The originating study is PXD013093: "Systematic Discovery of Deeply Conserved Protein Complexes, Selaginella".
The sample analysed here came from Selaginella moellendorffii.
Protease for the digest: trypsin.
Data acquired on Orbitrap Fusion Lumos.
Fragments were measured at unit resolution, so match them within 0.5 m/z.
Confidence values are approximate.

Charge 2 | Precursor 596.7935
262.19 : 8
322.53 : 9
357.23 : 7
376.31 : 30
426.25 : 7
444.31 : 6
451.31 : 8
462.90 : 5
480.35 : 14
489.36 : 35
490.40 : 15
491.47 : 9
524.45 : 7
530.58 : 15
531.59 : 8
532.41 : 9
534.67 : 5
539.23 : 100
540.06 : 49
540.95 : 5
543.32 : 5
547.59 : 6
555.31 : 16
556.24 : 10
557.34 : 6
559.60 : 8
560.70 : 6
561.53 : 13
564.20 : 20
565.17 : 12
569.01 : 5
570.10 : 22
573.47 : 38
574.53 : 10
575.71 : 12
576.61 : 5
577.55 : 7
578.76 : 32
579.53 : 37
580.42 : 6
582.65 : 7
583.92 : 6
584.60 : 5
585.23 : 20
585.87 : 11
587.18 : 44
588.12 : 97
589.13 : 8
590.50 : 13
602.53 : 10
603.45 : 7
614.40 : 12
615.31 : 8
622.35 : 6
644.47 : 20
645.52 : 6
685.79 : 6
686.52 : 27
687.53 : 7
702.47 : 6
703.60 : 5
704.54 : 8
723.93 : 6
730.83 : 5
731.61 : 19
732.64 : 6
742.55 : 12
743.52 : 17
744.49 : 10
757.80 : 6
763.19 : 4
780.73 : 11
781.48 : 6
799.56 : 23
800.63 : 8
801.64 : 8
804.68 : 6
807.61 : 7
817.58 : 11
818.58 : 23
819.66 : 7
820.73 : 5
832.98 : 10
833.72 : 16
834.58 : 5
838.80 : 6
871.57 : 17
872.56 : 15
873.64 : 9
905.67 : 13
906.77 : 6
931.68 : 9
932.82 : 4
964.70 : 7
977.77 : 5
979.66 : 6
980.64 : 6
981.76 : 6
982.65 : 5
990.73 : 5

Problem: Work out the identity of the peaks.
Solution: 262.19 y_2+ +SR | 376.31 y_3+ +N | 489.36 y_4+ +L | 602.53 y_5+ +I | 731.61 y_6+ +E | 818.58 y_7+ +S | 905.67 y_8+ +S | 532.41 y_10++ +SA | 704.54 b_7+ | 817.58 b_8+ +L | 931.68 b_9+ +N | 357.23 b_4-H2O+ | 799.56 b_8-H2O+ | 588.12 precursor-H2O++ | 490.40 y_4+ isotope | 732.64 y_6+ isotope | 800.63 b_8-H2O+ isotope | 819.66 y_7+ isotope | 906.77 y_8+ isotope | 932.82 b_9+ isotope

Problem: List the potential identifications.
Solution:
1. ESASSEILNSR: 99%

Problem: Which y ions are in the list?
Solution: y2, y3, y4, y5, y6, y7, y8 and y10.

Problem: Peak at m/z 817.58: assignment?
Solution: Assignment for m/z 817.58: b_8+, i.e. the first 8 residues (ESASSEIL), charge 1+.

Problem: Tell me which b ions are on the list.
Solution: b7, b8 and b9.

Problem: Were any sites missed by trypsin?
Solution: No.